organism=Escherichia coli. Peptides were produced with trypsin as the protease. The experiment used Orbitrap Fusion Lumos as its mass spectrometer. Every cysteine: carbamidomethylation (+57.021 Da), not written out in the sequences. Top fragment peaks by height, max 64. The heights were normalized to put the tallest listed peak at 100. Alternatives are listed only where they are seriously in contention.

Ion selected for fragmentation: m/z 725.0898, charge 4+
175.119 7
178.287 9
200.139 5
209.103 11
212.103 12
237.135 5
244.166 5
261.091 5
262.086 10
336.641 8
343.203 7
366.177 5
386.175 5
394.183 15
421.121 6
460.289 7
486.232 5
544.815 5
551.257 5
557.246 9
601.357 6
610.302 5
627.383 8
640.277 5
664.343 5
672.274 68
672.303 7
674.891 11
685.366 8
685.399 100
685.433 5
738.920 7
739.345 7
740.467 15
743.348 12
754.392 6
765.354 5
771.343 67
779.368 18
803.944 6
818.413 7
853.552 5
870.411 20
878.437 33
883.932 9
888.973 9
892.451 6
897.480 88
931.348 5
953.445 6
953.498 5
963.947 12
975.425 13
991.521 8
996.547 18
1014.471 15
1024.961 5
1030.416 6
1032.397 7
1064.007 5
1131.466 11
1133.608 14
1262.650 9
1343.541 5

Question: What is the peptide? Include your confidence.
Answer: HAGQYDVVTCMEMLEHVPDPQSVVR
Confidence in the match: 0.99

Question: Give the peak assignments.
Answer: 175.119: y1; 209.103: b2; 237.135: int(HV); 261.091: int(ME); 262.086: int(TC); 336.641: b6^2+; 343.203: y6^2+; 366.177: int(EHV); 386.175: b7^2+; 394.183: b4; 421.121: int(CME); 460.289: y4; 486.232: b9^2+; 557.246: b5; 672.274: b6; 685.399: y6; 743.348: a7; 771.343: b7; 818.413: y14^2+; 870.411: b8; 883.932: y15^2+; 897.480: y8; 953.445: b9-18; 963.947: y16^2+; 996.547: y9; 1014.471: y17^2+; 1064.007: y18^2+; 1133.608: y10; 1262.650: y11